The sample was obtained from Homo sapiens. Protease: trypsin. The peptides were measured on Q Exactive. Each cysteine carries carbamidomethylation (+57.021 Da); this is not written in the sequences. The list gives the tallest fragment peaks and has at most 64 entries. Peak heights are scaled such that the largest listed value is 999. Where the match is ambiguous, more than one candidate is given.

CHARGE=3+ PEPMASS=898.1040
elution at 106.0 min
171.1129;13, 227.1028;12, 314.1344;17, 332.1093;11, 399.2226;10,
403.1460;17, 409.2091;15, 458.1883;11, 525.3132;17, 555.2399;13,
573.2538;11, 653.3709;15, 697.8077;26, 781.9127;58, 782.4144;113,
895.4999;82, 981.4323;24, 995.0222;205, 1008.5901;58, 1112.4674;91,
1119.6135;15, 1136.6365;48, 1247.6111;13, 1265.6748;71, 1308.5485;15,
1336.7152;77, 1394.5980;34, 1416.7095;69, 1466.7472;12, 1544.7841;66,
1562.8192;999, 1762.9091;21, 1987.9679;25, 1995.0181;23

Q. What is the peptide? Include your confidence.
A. AVASEDMPESLPEAEQLLQ[+0.9840]QHAGIK (85%)

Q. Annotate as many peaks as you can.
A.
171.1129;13 b2, 227.1028;12 PE internal, 314.1344;17 PES internal, 332.1093;11 SED internal, 399.2226;10 unassigned,
403.1460;17 ASED internal, 409.2091;15 unassigned, 458.1883;11 EAEQ internal, 525.3132;17 y5, 555.2399;13 b6-H2O,
573.2538;11 b6, 653.3709;15 y6, 697.8077;26 unassigned, 781.9127;58 y14^2+, 782.4144;113 y7,
895.4999;82 y8, 981.4323;24 unassigned, 995.0222;205 y18^2+, 1008.5901;58 y9, 1112.4674;91 unassigned,
1119.6135;15 y10-NH3, 1136.6365;48 y10, 1247.6111;13 unassigned, 1265.6748;71 y11, 1308.5485;15 unassigned,
1336.7152;77 y12, 1394.5980;34 unassigned, 1416.7095;69 unassigned, 1466.7472;12 unassigned, 1544.7841;66 y14-H2O,
1562.8192;999 y14, 1762.9091;21 y16, 1987.9679;25 unassigned, 1995.0181;23 unassigned

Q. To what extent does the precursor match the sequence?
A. The theoretical value, m/z 898.1093, yields a relative error of -5.9 ppm.

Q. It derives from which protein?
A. Spectrin beta chain, erythrocytic (SPTB, P11277), residues 1083 to 1107.